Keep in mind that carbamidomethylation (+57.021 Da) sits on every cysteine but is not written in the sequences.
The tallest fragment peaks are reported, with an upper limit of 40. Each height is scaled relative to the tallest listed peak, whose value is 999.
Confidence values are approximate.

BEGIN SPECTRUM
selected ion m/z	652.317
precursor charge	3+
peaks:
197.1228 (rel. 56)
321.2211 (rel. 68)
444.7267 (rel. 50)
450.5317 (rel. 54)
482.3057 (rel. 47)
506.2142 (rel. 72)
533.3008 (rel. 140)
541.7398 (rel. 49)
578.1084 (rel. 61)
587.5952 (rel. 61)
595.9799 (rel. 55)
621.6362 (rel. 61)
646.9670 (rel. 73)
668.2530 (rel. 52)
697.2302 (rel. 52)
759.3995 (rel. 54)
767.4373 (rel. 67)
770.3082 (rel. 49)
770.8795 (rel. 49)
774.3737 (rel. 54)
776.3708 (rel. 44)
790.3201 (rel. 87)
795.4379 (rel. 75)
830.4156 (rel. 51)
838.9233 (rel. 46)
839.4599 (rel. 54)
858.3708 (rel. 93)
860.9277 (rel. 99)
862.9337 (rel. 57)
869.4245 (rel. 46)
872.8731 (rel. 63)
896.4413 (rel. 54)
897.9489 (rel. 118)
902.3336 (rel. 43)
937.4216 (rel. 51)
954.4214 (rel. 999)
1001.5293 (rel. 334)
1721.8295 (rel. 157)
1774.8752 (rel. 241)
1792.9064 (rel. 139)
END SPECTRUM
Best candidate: no reliable match
Precursor neutral mass: 1953.929 Da

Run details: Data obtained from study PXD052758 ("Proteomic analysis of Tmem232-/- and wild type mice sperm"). The sample was taken from Mus musculus. Sample conditions: material: sperm from caudal epididymis; time: 8 weeks old; multiplexed genotypes: Tmem232 knockout and wild type. Peptides were produced with trypsin as the protease. Instrument: timsTOF Pro. Fragments with a clear isotope pattern were recalculated as singly charged ions.